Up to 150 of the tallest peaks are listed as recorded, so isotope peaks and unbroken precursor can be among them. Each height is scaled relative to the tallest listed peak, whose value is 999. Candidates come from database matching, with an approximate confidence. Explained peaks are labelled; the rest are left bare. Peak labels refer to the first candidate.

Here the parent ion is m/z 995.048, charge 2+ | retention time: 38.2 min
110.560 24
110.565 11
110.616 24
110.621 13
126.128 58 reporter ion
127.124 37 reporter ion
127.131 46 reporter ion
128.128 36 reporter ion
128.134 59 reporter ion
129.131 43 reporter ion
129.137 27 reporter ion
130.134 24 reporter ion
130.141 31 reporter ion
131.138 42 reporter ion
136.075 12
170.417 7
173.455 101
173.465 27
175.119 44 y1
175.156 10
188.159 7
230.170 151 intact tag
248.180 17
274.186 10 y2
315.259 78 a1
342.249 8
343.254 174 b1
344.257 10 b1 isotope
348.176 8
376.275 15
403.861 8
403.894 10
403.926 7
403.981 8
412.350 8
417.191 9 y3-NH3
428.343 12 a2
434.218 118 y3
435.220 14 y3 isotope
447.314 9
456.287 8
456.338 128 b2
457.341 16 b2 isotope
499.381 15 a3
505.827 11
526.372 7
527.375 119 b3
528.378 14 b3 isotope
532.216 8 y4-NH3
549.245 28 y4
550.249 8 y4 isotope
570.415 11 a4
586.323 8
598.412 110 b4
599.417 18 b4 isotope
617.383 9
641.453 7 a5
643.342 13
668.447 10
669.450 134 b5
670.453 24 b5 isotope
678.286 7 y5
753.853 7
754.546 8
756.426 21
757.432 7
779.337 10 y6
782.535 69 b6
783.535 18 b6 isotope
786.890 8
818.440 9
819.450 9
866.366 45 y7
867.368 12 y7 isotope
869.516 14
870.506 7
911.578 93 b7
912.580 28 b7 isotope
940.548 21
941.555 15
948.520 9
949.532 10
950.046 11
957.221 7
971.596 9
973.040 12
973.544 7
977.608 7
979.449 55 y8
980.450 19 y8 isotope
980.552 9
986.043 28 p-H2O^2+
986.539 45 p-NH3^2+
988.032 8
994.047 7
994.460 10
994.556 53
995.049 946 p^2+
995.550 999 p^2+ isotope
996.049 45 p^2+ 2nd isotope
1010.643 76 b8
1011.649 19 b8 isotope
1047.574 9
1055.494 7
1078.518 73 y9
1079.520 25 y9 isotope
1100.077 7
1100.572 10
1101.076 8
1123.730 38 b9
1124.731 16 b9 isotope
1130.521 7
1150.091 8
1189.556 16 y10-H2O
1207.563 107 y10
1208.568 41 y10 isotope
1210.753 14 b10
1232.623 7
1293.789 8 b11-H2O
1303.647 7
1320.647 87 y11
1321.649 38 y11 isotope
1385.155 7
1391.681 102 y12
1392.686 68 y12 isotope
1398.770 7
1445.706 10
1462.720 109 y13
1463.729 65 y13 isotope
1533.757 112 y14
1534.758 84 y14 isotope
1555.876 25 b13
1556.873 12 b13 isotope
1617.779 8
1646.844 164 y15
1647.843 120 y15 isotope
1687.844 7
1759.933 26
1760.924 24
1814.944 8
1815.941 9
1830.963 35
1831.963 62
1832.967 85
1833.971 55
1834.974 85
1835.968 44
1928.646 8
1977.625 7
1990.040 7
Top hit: (tmt)-ILAAAIEVLSTEDC(cam)VR - 0.99
Chemical formula: C83[13C]4H150N21[15N]O28S
Calculated monoisotopic mass: 1988.0815 Da
Intensity explained: 82%
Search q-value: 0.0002
Protein's organism: Homo sapiens
Stretches of unproven order: none

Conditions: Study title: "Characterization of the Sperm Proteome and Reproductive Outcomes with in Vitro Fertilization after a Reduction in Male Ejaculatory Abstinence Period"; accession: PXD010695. Sampled organism(s): Homo sapiens. Sample conditions: material: sperm from semen; clinical group: normal. Proteins were digested with trypsin. Fragmentation: HCD; instrument: Orbitrap Fusion.